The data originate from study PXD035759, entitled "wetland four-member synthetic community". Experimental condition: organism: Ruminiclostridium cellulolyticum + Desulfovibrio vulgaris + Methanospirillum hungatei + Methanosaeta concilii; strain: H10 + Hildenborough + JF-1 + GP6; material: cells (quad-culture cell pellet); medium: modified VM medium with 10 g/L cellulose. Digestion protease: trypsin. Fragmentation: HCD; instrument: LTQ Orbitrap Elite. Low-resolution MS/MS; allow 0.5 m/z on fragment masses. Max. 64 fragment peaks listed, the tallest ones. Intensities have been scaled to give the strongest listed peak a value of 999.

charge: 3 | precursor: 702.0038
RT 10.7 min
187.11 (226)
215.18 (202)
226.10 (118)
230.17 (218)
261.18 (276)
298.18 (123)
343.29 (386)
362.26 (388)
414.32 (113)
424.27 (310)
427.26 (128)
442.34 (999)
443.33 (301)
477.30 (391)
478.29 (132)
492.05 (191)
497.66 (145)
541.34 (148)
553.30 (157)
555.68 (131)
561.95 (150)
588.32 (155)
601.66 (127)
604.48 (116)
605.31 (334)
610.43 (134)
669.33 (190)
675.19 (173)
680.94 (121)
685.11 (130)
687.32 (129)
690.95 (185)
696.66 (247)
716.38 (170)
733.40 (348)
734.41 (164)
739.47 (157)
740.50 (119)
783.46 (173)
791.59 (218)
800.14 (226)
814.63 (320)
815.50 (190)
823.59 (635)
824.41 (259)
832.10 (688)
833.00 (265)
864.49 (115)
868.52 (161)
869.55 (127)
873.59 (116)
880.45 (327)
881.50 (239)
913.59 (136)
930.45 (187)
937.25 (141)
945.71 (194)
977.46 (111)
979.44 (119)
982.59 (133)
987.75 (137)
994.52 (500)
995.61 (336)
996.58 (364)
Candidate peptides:
  ITKVPAEENQNM[Oxidation]QQDTNK | secure
Mods: oxidation on M12
Formula: C85H142N26O34S
Bond coverage: 16 of 17
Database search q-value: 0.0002
Protein match: YbbR family protein (Ccel_1202, B8I0I4)
Location: 397-414
Fragment assignments:
  261.18 y2
  362.26 y3
  477.30 y4
  605.31 y5
  733.40 y6
  880.45 y7
  994.52 y8
  561.95 y9^2
  783.46 y13^2
  832.10 y14^2
  945.71 y16^2
  215.18 b2
  343.29 b3
  442.34 b4
  610.43 b6
  739.47 b7
  868.52 b8
  982.59 b9
  492.05 b9^2
  814.63 b14^2
  979.44 b17^2
  588.32 y5-NH3
  716.38 y6-NH3
  977.46 y8-NH3
  913.59 b16-H2O^2
  187.11 a2
  414.32 a4
  443.33 b4 isotope
  478.29 y4 isotope
  734.41 y6 isotope
  995.61 y8 isotope